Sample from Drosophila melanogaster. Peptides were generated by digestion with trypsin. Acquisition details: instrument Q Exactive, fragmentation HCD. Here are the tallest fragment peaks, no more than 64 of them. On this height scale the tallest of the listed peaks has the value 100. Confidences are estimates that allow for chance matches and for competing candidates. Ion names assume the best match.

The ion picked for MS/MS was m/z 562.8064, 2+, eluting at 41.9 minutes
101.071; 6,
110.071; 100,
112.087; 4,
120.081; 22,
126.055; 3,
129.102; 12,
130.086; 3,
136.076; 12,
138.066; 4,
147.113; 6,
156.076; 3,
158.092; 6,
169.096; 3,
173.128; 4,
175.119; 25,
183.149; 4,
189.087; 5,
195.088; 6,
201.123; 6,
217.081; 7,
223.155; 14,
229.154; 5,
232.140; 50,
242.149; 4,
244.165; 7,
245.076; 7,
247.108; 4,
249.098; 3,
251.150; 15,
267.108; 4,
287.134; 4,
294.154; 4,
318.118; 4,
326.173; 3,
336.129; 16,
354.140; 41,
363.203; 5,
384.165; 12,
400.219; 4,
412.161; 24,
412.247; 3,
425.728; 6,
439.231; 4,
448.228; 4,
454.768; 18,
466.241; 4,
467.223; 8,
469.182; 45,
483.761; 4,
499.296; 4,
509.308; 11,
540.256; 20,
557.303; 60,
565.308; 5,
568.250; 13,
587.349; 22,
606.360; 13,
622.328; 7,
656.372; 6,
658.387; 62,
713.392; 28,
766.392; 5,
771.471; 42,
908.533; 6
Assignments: y1 +R (175.119); y5 (587.349); y6 +A (658.387); y7 +L (771.471); y8 +H (908.533); y8²⁺ (454.768); b2 +SE (217.081); b3 +H (354.140); b4 +L (467.223); y1-NH3 (158.092); y2-NH3 (287.134); y3-NH3 (400.219); b3-H2O (336.129); a2 (189.087); a4 (439.231); internal HL-CO (223.155); internal LAG (242.149); internal EH-H2O (249.098); internal HL (251.150); internal EH (267.108); imm(H) (110.071); imm(R-NH3) (112.087)
Plausible peptides:
#1 SEHLAGLIER (99%)
Modified residues: none
Formula: C48H81N15O16
Calculated mass: 1123.5986 Da
Mass error: -0.3 ppm
Backbone bonds with an ion: 5 of 9
Protein: Eukaryotic translation initiation factor 3 subunit E (eIF3e, O77410)
Location: 409-418
Species: Drosophila melanogaster
Order taken from the database: S1-E2, G6-E9